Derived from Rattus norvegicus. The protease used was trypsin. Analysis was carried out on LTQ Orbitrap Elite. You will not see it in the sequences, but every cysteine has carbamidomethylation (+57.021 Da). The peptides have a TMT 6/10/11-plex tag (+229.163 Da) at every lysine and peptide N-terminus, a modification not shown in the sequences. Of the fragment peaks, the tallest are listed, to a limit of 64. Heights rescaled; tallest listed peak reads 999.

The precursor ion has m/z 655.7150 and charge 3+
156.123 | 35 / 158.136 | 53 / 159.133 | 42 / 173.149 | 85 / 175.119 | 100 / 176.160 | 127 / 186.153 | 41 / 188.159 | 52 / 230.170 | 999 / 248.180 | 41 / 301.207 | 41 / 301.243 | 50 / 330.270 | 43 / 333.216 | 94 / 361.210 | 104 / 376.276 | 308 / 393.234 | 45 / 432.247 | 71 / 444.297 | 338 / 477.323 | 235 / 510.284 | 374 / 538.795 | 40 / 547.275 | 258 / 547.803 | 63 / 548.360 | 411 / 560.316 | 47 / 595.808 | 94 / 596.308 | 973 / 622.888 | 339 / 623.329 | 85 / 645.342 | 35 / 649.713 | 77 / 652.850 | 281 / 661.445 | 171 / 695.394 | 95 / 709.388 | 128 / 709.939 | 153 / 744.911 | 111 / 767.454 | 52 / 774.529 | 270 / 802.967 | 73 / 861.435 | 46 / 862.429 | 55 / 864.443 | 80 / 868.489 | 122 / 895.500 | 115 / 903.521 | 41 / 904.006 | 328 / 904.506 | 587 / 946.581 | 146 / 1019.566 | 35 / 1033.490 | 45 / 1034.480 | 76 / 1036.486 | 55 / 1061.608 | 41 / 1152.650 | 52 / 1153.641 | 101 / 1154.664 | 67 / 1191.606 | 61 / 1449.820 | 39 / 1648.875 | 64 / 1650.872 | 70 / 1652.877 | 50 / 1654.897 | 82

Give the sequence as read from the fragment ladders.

The precursor appears at m/z 655.7150 with charge 3+; its neutral mass is 1964.123 Da.

Start at 19.018 (water plus a proton) and follow the y series from the C-terminus:
y1 376.276: +357.258 = K(+229.16)
y2 477.323: +101.047 = T
y3 548.360: +71.037 = A
y4 661.445: +113.085 = L/I
y5 774.529: +113.084 = L/I
y7 946.581: +172.052 = a mass that would fit D + G
y8 1061.608: +115.027 = D
From the last y ion up to MH+: 903.52 = a gap of unknown composition

b ions, from the N-terminus, starting at a proton (1.007):
b1 361.210: +360.203 = M with the terminal +229.16
b2 432.247: +71.037 = A
b3 547.275: +115.028 = D
b5 1019.566: +472.291 = a mass that would fit D + K(+229.16)
b7 1191.606: +172.040 = a mass that would fit D + G

From b 547.275, y 1061.608 and the neutral mass: 357.25 = K(+229.16)

Reading, N- to C-terminus: MADKD<172.040>LLATK (unresolved stretches are given as masses). Read L as L or I.

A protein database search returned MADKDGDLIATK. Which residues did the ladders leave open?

The gap of 172.040 is GD, calculated 172.048.
Total: 1964.122 Da calculated, 1964.123 Da from the precursor.

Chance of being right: 0.99
Peak identities:
mz,ion
230.17,whole tag
596.31,b7(2+)
548.36,y3
510.28,b5(2+)
376.28,y1
652.85,b8(2+)
774.53,y5
547.28,b3
477.32,y2
661.45,y4
709.94,y9(2+)
946.58,y7
709.39,b9(2+)
744.91,b10(2+)
361.21,b1
333.22,a1
649.71,p-18(3+)
802.97,y11(2+)
432.25,b2
1191.61,b7
767.45,y10(2+)
1061.61,y8
538.80,b6(2+)
645.34,int(DKDG)
1019.57,b5